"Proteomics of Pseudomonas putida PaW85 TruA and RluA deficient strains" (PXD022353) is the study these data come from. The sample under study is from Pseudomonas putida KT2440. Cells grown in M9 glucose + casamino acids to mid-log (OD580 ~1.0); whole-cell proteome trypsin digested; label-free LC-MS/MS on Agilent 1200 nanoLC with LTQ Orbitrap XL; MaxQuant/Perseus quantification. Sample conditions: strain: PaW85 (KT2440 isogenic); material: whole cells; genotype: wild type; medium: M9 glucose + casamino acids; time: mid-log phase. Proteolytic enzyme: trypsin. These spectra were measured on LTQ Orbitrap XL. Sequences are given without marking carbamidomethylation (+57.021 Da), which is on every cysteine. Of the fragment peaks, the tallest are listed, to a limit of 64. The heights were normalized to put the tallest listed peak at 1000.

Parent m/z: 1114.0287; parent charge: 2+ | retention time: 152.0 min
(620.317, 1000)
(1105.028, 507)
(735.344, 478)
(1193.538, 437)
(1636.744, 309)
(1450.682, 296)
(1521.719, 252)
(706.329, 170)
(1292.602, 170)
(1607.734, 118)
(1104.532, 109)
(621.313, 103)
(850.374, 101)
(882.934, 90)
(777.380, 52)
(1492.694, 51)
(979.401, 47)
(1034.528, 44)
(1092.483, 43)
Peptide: LSFDKDAGTVTLEDN[Deamidated]GIGMSR, firm
Modified residues: deamidation on N15 | Chemical formula: C93H151N25O36S | Calculated mass: 2226.0474 Da | Precursor mass error: -2.1 ppm | Share of listed intensity explained: 95% | Backbone bonds with an ion: 11 of 20 | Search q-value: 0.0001 | Measured neutral mass: 2226.043 Da | Order not fixed by the main ion series: L1-D4, G8-T9, G16-R21
Labelled peaks: y6 (620.317); precursor-H2O++ (1105.028); y7 (735.344); y11 (1193.538); y16 (1636.744); y14 (1450.682); y15 (1521.719); b6 (706.329); y12 (1292.602); b15 (1607.734); y8 (850.374); y17++ (882.934); b7 (777.380); b14 (1492.694); y9 (979.401); b10 (1034.528); y10 (1092.483)